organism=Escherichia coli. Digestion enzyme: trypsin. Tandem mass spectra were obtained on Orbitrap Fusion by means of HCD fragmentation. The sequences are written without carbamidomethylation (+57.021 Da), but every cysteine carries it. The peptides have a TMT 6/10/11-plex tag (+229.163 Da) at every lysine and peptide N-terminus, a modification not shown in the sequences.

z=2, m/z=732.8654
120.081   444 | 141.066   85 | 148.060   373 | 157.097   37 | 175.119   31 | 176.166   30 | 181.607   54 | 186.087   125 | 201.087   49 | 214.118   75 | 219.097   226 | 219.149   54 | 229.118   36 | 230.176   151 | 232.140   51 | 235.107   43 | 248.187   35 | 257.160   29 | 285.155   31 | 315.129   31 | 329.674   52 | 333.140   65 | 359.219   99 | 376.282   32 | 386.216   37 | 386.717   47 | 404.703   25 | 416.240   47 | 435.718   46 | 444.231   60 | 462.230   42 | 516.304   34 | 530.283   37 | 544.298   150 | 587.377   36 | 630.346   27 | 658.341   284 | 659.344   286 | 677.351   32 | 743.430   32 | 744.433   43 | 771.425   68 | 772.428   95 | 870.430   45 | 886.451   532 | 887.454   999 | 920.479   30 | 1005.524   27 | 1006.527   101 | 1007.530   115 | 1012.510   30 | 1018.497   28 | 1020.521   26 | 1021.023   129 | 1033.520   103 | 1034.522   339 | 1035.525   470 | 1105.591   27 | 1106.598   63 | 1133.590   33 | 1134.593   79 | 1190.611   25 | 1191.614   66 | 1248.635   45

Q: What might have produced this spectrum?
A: EGQNLDFVGGAE
Estimated confidence: high

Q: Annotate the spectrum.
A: imm. F 120.081, y1 148.060, int. GGA 186.087, y2-H2O 201.087, int. VGG 214.118, y2 219.097, int. VGGA 285.155, y4-H2O 315.129, y4 333.140, b1 359.219, b2 416.240, a3 516.304, b3 544.298, a4 630.346, b4 658.341, a5 743.430, b5 771.425, b6 886.451, a7 1005.524, b7 1033.520

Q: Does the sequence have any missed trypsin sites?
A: No missed cleavages.

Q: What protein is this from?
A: Large ribosomal subunit protein uL23 (rplW, P0ADZ2), residues 89 to 100.